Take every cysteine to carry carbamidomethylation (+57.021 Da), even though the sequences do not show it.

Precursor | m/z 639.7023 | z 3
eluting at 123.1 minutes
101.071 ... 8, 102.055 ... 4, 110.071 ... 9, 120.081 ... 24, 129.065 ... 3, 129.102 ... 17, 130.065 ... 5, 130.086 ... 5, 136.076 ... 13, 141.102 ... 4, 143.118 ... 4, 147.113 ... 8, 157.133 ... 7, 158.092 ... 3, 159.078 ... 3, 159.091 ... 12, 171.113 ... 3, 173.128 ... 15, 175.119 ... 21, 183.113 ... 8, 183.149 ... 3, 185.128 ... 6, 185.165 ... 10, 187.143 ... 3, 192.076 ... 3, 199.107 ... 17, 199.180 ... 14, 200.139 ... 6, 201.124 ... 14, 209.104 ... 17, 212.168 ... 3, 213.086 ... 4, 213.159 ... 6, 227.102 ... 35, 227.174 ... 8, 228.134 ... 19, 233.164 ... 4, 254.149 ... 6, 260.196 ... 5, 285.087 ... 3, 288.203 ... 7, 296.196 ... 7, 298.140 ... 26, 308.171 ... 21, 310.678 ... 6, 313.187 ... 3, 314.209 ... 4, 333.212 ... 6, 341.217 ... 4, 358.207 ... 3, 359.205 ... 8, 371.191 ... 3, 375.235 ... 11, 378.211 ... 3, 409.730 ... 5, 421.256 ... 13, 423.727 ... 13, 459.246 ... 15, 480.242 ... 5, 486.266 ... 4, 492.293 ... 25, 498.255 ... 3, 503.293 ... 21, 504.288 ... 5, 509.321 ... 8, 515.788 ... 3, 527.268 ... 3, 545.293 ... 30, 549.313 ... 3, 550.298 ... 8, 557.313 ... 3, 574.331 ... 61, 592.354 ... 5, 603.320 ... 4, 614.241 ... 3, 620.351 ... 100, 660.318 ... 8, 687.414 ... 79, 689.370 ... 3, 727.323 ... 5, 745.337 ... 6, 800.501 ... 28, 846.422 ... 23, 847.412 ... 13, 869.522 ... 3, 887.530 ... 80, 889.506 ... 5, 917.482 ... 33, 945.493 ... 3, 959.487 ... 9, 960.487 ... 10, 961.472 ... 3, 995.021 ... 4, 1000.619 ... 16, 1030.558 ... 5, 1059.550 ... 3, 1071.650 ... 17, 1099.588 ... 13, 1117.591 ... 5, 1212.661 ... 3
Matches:
  AHVLAQPEAISIIAQSLR (confidence 0.99)
Molecular formula: C85H145N25O25; Precursor error: +0.4 ppm; Intensity explained: 68%; Bonds covered: 16 of 17; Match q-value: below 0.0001; Observed mass: 1916.085 Da
Peak assignments:
101.071: immonium Q
102.055: immonium E
110.071: immonium H
157.133: LA-CO internal
158.092: y1-NH3
175.119: y1
185.128: LA internal
185.165: VL-CO internal
199.107: PE-CO internal
199.180: II-CO internal
209.104: b2
213.159: VL internal
227.102: PE internal
227.174: II internal
288.203: y2
296.196: ISI-H2O internal
298.140: PEA internal
308.171: b3
310.678: b6++
313.187: LAQ internal
314.209: ISI internal
358.207: y3-NH3
359.205: b7++
375.235: y3
421.256: b4
423.727: b8++
459.246: b9++
486.266: y4-NH3
492.293: b5
498.255: PEAIS internal
503.293: y4
515.788: b10++
550.298: b11-H2O++
574.331: y5
592.354: a6
603.320: b6-NH3
620.351: b6
687.414: y6
800.501: y7
869.522: y8-H2O
887.530: y8
917.482: b9
1000.619: y9
1030.558: b10
1071.650: y10
1099.588: b11-H2O
1117.591: b11
Likely also present: ISVGSDADLVIWDPDSVK (3+, m/z 639.33): y1 147.113, b2 201.124, y3 333.212, y5 545.293, y6 660.318, b8 745.337, y8 959.487

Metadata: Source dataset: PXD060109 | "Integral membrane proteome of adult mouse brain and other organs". The sample analysed here came from Mus musculus. Recorded for this sample: genotype: wild type; material: forebrain; extract: integral membrane fraction (carbonate-extracted); time: adult. Digestion protease: trypsin.